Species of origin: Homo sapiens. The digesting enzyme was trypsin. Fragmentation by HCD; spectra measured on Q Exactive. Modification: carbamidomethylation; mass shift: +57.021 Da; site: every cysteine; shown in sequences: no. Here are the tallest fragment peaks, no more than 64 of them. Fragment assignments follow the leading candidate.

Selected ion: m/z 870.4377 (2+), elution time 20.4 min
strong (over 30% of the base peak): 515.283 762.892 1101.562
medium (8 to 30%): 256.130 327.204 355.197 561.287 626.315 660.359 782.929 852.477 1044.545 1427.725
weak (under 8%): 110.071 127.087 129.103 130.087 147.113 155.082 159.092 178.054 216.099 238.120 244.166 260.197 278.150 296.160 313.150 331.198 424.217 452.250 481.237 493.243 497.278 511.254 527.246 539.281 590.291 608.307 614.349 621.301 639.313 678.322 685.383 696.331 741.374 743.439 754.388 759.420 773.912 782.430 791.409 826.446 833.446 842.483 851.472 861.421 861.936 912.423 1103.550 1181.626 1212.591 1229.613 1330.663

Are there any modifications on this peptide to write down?
No modifications to list.

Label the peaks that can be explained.
147.113 -> y1 +K | 260.197 -> y2 +L | 561.287 -> y5 +GDE | 660.359 -> y6 +V | 759.420 -> y7 +V | 1044.545 -> y10 +PGM | 1101.562 -> y11 +G | 1229.613 -> y12 +Q | 1330.663 -> y13 +T | 1427.725 -> y14 +P | 762.892 -> y15^2+ +P | 791.409 -> y16^2+ +G | 216.099 -> b3 +TGG | 313.150 -> b4 +P | 511.254 -> b6 +PT | 639.313 -> b7 +Q | 696.331 -> b8 +G | 129.103 -> y1-H2O | 130.087 -> y1-NH3 | 1212.591 -> y12-NH3 | 754.388 -> y15-NH3^2+ | 493.243 -> b6-H2O | 621.301 -> b7-H2O | 678.322 -> b8-H2O | 861.421 -> parent-H2O^2+ | 861.936 -> parent-NH3^2+ | 127.087 -> int. GP-CO | 155.082 -> int. GP | 278.150 -> int. PPT-H2O | 296.160 -> int. PPT | 424.217 -> int. PPTQ | 481.237 -> int. PPTQG

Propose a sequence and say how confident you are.
TGGPPTQGPGMVVGDELK
Posterior probability: 0.99
Other candidates: none

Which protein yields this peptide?
Protein transport protein Sec23B (SEC23B, Q15437), residues 292 to 309.

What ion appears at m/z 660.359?
m/z 660.359 is y6: the last 6 residues (VGDELK), charge 1+.

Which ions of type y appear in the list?
y1, y2, y5, y6, y7, y10, y11, y12, y13, y14, y15 and y16.